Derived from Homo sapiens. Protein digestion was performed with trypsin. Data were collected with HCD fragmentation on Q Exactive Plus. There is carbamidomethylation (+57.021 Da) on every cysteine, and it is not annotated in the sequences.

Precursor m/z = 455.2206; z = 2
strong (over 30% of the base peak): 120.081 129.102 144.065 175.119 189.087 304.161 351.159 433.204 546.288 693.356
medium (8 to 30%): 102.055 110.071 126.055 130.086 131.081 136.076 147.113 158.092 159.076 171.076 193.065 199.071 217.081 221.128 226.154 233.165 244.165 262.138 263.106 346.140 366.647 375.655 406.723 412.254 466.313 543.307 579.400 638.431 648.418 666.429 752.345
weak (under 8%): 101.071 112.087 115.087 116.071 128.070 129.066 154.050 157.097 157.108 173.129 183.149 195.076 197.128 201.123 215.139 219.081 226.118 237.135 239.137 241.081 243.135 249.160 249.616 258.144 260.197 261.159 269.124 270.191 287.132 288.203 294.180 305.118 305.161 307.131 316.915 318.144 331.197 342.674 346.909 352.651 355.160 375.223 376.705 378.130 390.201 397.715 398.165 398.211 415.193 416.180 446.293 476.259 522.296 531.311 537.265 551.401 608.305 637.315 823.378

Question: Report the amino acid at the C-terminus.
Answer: The residue is arginine (R).

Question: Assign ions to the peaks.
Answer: y1 (175.119) | y2 (304.161) | y3 (433.204) | y4 (546.288) | y5 (693.356) | b2 (217.081) | y1-18 (157.108) | y1-17 (158.092) | y2-17 (287.132) | y3-18 (415.193) | y3-17 (416.180) | b2-18 (199.071) | b3-18 (346.140) | a2 (189.087) | internal-FIE (390.201) | E immonium (102.055) | R-17 immonium (112.087) | F immonium (120.081)

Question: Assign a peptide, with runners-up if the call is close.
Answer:
1. DTFIEER [0.98]

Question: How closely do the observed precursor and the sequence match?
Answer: That is an error of +3.0 ppm, since the calculated m/z is 455.2193.

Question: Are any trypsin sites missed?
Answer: Zero.

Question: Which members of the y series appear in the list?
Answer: y1, y2, y3, y4 and y5.

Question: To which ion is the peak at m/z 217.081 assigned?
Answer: m/z 217.081 is b2: the first 2 residues (DT), charge 1+.